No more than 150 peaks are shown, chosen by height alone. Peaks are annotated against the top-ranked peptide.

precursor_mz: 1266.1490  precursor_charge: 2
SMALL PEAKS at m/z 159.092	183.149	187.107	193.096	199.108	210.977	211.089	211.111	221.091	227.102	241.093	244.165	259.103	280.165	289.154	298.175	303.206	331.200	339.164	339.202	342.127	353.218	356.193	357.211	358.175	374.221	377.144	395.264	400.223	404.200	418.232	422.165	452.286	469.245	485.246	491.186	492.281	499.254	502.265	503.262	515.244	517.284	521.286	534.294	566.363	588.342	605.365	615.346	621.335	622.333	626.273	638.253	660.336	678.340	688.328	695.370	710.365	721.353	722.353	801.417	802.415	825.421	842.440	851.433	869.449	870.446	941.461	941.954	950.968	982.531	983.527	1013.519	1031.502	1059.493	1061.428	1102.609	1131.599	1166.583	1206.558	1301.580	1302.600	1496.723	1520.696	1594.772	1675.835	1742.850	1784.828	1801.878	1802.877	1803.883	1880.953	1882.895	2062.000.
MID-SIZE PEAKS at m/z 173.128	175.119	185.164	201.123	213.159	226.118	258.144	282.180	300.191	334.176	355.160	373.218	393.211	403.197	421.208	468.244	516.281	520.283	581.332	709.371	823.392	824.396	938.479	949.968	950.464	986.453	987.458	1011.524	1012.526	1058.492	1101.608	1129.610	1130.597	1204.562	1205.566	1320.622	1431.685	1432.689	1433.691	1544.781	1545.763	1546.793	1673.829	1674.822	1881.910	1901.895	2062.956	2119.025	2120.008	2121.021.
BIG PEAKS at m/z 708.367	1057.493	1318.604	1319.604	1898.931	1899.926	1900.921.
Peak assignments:
m/z 175.119: y1 +R
m/z 373.218: y3 +PT
m/z 520.283: y4 +F
m/z 621.335: y5 +T
m/z 708.367: y6 +S
m/z 823.392: y7 +D
m/z 986.453: y8 +Y
m/z 1057.493: y9 +A
m/z 1204.562: y10 +F
m/z 1318.604: y11 +N
m/z 1431.685: y12 +L
m/z 1544.781: y13 +L
m/z 1673.829: y14 +E
m/z 1801.878: y15 +Q
m/z 1898.931: y16 +P
m/z 949.968: y16++
m/z 2062.000: y17 +Y
m/z 1031.502: y17++
m/z 2119.025: y18 +G
m/z 213.159: b2 +LV
m/z 300.191: b3 +S
m/z 356.193: y3-NH3
m/z 503.262: y4-NH3
m/z 1301.580: y11-NH3
m/z 1784.828: y15-NH3
m/z 1881.910: y16-NH3
m/z 941.461: y16-NH3++
m/z 282.180: b3-H2O
m/z 395.264: b4-H2O
m/z 452.286: b5-H2O
m/z 615.346: b6-H2O
m/z 185.164: a2
m/z 173.128: int SI-CO
m/z 187.107: int VS
m/z 193.096: int GY-CO
m/z 199.108: int PT
m/z 201.123: int SI
m/z 221.091: int GY
m/z 226.118: int PQ
m/z 258.144: int SIG
m/z 334.176: int IGY
m/z 355.160: int PQE
m/z 357.211: int VSIG
m/z 421.208: int SIGY
m/z 468.244: int PQEL
m/z 581.332: int PQELL
m/z 695.370: int PQELLN
m/z 374.221: y3 isotope
m/z 469.245: int PQEL isotope
m/z 521.286: y4 isotope
m/z 622.333: y5 isotope
m/z 709.371: y6 isotope
m/z 824.396: y7 isotope
m/z 941.954: y16-NH3++ isotope
m/z 950.464: y16++ isotope
m/z 950.968: y16++ 2nd isotope
m/z 987.458: y8 isotope
m/z 1058.492: y9 isotope
m/z 1059.493: y9 2nd isotope
m/z 1205.566: y10 isotope
m/z 1319.604: y11 isotope
m/z 1432.689: y12 isotope
m/z 1433.691: y12 2nd isotope
m/z 1674.822: y14 isotope
m/z 1675.835: y14 2nd isotope
m/z 1802.877: y15 isotope
m/z 1803.883: y15 2nd isotope
m/z 1899.926: y16 isotope
m/z 1900.921: y16 2nd isotope
Proposed sequence: LVSIGYPQELLNFAYDSTFPTR
Match confidence: almost certain, 99%
Formula: C118H175N27O35 | Calculated monoisotopic mass: 2530.2744 Da | Share of listed intensity explained: 71% | From protein: Cytosolic purine 5'-nucleotidase (Nt5c2, D3ZMY7) | Location: 77-98 | Taxon: Rattus norvegicus

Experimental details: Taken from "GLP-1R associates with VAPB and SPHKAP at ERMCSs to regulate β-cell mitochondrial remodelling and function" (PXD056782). The origin of the sample is Rattus norvegicus. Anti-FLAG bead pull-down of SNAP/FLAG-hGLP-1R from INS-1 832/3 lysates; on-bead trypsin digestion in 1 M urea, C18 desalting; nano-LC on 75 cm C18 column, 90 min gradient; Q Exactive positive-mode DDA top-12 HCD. Sample conditions: material: beta cell line (insulinoma cells); extract: anti-FLAG co-immunoprecipitate, on-bead tryptic digest. Protein cleavage by trypsin. The peptide ions were fragmented by HCD; the mass spectrometer was Q Exactive.